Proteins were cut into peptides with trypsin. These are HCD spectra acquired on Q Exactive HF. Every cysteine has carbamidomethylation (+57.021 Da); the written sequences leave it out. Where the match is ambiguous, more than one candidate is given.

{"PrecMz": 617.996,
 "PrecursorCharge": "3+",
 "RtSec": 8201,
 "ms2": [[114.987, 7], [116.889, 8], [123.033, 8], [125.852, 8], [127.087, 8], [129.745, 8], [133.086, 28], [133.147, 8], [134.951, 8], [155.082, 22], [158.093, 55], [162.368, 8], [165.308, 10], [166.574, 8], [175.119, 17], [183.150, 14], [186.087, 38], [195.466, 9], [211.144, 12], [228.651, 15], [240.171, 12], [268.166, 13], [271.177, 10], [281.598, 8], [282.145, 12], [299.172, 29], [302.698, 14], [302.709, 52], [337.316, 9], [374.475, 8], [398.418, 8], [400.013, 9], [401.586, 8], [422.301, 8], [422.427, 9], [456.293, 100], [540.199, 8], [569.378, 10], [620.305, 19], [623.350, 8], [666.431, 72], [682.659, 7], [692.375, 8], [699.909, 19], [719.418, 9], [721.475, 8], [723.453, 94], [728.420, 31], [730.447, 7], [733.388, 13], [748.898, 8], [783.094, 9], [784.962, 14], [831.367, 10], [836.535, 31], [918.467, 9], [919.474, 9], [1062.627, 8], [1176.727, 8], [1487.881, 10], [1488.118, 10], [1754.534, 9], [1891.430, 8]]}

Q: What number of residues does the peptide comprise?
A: Peptide length = 18 residues.

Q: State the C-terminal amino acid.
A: Arginine [R].

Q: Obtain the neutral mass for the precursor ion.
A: The neutral mass is 1850.966 Da, from (m/z − 1.00728) × 3.

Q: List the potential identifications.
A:
1. NALGPGLS(+79.97)PELGPLPALR (confident)

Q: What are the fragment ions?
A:
127.087,int GP-CO
155.082,int GP
158.093,a2
175.119,y1
183.150,int PL-CO
186.087,b2
211.144,int PL
228.651,y4++
268.166,int LGP
271.177,a3
282.145,b3-NH3
299.172,b3
456.293,y4
569.378,y5
623.350,b7
666.431,y6
692.375,b8-H3PO4
699.909,y14-H3PO4++
723.453,y7
728.420,y15-H3PO4++
748.898,y14++
784.962,y16-H3PO4++
836.535,y8
918.467,b10-H3PO4
919.474,b10-H3PO4 13C
1062.627,y10